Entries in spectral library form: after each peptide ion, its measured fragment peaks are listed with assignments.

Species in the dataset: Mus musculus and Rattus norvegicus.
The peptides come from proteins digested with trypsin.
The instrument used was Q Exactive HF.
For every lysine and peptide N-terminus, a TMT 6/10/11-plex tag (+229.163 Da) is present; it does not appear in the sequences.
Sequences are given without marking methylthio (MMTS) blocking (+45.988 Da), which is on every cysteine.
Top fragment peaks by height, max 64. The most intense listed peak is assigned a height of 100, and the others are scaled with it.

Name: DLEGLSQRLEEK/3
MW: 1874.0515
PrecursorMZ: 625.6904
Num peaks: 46
111.440 4
112.086 6 imm. R-17
115.085 4
120.277 4
143.560 5
186.152 10
188.158 7
201.122 5 int. LS
215.137 5 int. LE-28
216.097 23 int. SQ
225.170 6
230.158 6
230.169 78 cleaved tag
243.133 5 int. LE
251.112 10
258.143 6 int. GLS
273.211 37
300.153 9 int. LEG
301.204 11
320.134 6
338.142 7
345.195 100 b1
355.170 10
376.273 38 y1
414.288 8
430.283 10 a2
458.278 37 b2
505.315 29 y2
559.327 8 a3
564.810 10 b8^2
587.323 44 b3
620.015 26 prec-17^3
634.359 23 y3
644.341 53 b4
644.869 18 y9^2
709.389 8 y10^2
729.428 9 y4-18
747.442 10 y4
757.424 11 b5
759.899 10
765.936 10 y11^2
766.430 12
823.448 12
858.971 37
859.463 65
859.966 84
Estimated confidence: 0.99

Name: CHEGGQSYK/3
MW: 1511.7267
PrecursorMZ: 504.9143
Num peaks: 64
110.071 43 imm. H
112.086 3
136.075 19 imm. Y
158.091 7
167.055 7
169.060 7 int. EG-18
173.149 3
175.118 12
176.159 3
186.152 3
187.070 3 int. EG
188.159 9
204.630 3
220.616 9
223.106 11
229.165 3
230.169 100 cleaved tag
243.107 6 int. GGQ
244.618 47
248.179 3
258.615 23 b2^2
273.210 3
299.060 3
299.190 2
300.060 2
301.242 2
309.138 15
323.136 15 b3^2
329.236 3
343.143 2
351.170 19 a1
351.646 27 b4^2
376.273 67 y1
379.165 44 b1
380.158 8 b5^2
388.671 22
418.993 8
430.188 10
435.181 3 b6-18^2
436.248 3
444.187 19 b6^2
472.960 3
477.614 3
478.553 2
478.697 8 b7-18^2
487.305 3
487.703 3 b7^2
488.229 25 a2
493.235 8
499.238 6 prec-17^3
499.573 10 prec-17^3 isotope
516.223 51 b2
539.336 41 y2
589.355 2
617.272 3 a3
626.368 41 y3
645.263 14 b3
678.320 3
702.286 7 b4
737.399 9 y4-17
759.305 15 b5
811.447 6 y5
851.444 3 y6-17
868.469 6 y6
Estimated confidence: 0.99

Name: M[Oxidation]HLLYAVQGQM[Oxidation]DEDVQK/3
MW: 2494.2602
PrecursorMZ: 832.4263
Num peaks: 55
110.071 5 imm. H
136.075 19 imm. Y
168.075 6
186.086 5 int. QG
186.152 5
188.158 6
199.070 7
211.638 10
228.132 5 int. VQ
230.169 83 cleaved tag
243.637 9
257.634 8 b2^2
273.210 4
285.210 6
297.116 6
300.178 6
301.205 6
313.205 24
314.176 30 b3^2
370.717 8 b4^2
376.273 58 y1
377.203 19 b1
396.253 8
422.269 17
430.248 7
444.150 6
450.263 46 b2-64
452.248 42 b5^2
458.279 7
486.321 6 y2-18
487.304 16 y2-17
487.767 35 b6^2
504.331 58 y2
514.261 65 b2
523.306 6
563.347 32 b3-64
603.399 37 y3
617.347 6
627.344 19 b3
629.844 8 b9^2
648.433 7
676.431 23 b4-64
718.425 16 y4
740.428 26 b4
801.438 100
840.494 7
847.467 6 y5
903.487 13 b5
910.528 9 b6-64
962.493 23 y6
974.531 18 b6
1045.527 17 y7-64
1073.593 18 b7
1142.182 6
1294.608 8 y9
Estimated confidence: 0.99

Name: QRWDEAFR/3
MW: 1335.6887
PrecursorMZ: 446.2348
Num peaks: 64
112.086 15 imm. R-17
115.086 15
116.070 11
120.076 3
120.080 61 imm. F
132.080 3
149.044 4
158.091 17 y1-17
159.091 37 imm. W
167.054 31
168.054 9
170.059 9
173.148 3
175.118 35 y1
190.096 11
217.081 3 int. DE-28
225.041 12
226.041 4
230.169 39 cleaved tag
245.075 4 int. DE
247.195 7
257.667 8 b2^2
298.165 3
302.111 3 int. WD
305.159 11 y2-17
316.112 3 int. DEA
322.185 11 y2
325.984 3
328.196 3
330.232 3 a1
342.015 3
342.995 4
343.995 14
358.226 13 b1
359.026 36
359.712 4
360.026 100
372.226 4
375.253 8
376.274 7
393.221 16 y3
408.219 31 b4^2
424.636 9
424.971 10
430.088 12
459.242 3
472.305 3
472.739 15 b5^2
497.300 16 b2-17
504.253 3 y4-18
508.259 9 b6^2
522.264 29 y4
541.701 3
542.366 4
567.796 12
571.318 3
581.793 8 b7^2
590.288 12
591.290 14
619.282 3 y5-18
637.291 17 y5
637.754 3
669.351 4
823.369 4 y6
Estimated confidence: 0.99